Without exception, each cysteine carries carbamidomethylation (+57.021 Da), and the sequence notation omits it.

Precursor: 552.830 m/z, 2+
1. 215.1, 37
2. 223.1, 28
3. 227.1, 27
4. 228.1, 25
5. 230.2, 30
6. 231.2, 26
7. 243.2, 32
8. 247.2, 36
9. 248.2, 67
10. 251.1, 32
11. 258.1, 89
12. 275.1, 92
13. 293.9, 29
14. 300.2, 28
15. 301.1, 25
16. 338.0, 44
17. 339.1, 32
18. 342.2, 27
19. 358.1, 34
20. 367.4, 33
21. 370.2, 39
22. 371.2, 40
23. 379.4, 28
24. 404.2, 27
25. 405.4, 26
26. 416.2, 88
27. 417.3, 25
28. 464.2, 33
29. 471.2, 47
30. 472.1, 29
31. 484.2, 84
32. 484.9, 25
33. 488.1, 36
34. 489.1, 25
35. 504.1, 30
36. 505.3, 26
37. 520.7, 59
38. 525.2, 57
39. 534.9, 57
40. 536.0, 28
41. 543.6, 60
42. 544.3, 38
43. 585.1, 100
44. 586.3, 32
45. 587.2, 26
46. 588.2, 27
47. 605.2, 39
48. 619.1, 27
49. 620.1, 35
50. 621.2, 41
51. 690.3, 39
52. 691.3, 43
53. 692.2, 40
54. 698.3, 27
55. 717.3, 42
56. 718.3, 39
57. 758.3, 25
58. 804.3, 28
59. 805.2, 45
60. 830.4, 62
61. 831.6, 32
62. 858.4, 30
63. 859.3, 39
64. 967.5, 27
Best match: HHLTVLGVTK, probability 0.99
Formula: C50H85N15O13 | Monoisotopic mass: 1103.6451 Da | Intensity explained: 26% | Source protein: Polyketide synthase PksL (pksL, Q05470) | Position in protein: 3582-3591 | Taxon: Bacillus subtilis | Measured neutral mass: 1103.645 Da
Annotated peaks:
248.2	y2
404.2	y4
717.3	y7
830.4	y8
967.5	y9
484.2	y9^2
275.1	b2
588.2	b5
758.3	b7
370.2	b3-H2O
471.2	b4-H2O
247.2	a2
543.6	precursor-H2O^2
831.6	y8 13C

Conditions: Species sampled: Bacillus subtilis subsp. subtilis NCIB 3610 = ATCC 6051 = DSM 10. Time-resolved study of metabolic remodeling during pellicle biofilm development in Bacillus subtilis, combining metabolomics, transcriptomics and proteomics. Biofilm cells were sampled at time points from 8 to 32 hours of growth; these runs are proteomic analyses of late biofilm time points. The protease here was trypsin. How were the ions fragmented? By HCD. The fragment scans are low resolution (about ±0.5 m/z).